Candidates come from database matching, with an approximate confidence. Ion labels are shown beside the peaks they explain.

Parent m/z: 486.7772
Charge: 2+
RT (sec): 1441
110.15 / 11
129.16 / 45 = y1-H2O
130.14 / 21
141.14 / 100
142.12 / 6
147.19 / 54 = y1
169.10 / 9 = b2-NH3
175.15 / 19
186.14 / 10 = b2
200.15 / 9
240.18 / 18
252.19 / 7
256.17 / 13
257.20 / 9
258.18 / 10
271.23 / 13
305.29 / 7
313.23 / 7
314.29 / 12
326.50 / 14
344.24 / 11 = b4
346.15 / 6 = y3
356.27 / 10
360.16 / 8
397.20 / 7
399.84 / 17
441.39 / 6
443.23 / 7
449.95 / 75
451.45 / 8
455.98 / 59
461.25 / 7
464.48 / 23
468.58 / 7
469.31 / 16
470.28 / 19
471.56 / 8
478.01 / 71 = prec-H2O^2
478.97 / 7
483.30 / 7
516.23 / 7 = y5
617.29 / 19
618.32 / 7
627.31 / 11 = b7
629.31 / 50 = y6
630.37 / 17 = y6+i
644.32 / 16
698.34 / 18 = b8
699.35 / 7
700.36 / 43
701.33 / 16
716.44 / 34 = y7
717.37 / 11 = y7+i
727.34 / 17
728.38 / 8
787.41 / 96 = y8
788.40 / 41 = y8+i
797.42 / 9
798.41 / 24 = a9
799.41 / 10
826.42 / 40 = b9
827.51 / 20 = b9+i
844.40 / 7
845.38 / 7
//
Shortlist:
- GQASLLGAQK - fairly high
Elemental formula: C41H73N13O14
Theoretical neutral mass: 971.5400 Da
Error: -0.2 ppm
Cleavages seen: 7 of 9
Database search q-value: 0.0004
Precursor neutral mass: 971.540 Da

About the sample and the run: Digested with trypsin. For these spectra the fragmentation method was HCD. MS2 resolution: low (0.5 m/z tolerance).